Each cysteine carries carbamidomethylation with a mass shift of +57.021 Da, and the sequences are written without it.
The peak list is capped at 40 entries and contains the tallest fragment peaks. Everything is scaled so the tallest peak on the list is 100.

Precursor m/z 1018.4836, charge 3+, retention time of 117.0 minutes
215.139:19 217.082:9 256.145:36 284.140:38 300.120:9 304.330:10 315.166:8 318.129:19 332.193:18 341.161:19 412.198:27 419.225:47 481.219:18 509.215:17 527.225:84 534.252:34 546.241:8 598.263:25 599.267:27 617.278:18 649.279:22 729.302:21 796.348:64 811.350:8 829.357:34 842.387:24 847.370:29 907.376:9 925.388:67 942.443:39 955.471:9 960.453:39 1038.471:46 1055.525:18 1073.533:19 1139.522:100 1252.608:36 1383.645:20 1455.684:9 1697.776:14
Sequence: TDTLDATEIIPWGADAMITLEFDDSQGK [near certain, 99%]
Modifications: none
Formula: C133H205N31O49S
Theoretical neutral mass: 3052.4223 Da
Precursor error: +2.2 ppm
Bond coverage: 18 of 27
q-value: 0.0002
Observed mass: 3052.429 Da
Fragment annotation: 332.193: y(3) +QGK, 419.225: y(4) +S, 534.252: y(5) +D, 649.279: y(6) +D, 796.348: y(7) +F, 925.388: y(8) +E, 1038.471: y(9) +L, 1139.522: y(10) +T, 1252.608: y(11) +I, 1383.645: y(12) +M, 1697.776: y(16), 217.082: b(2) +TD, 318.129: b(3) +T, 546.241: b(5) +LD, 617.278: b(6) +A, 847.370: b(8) +TE, 960.453: b(9) +I, 1073.533: b(10) +I, 315.166: y(3)-NH3, 907.376: y(8)-H2O, 300.120: b(3)-H2O, 599.267: b(6)-H2O, 829.357: b(8)-H2O, 1055.525: b(10)-H2O, 215.139: int TL, 256.145: int PW-CO, 284.140: int PW, 341.161: int PWG, 412.198: int PWGA, 527.225: int PWGAD, 598.263: int PWGADA

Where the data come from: Enzyme: trypsin. The instrument in this experiment was Q Exactive.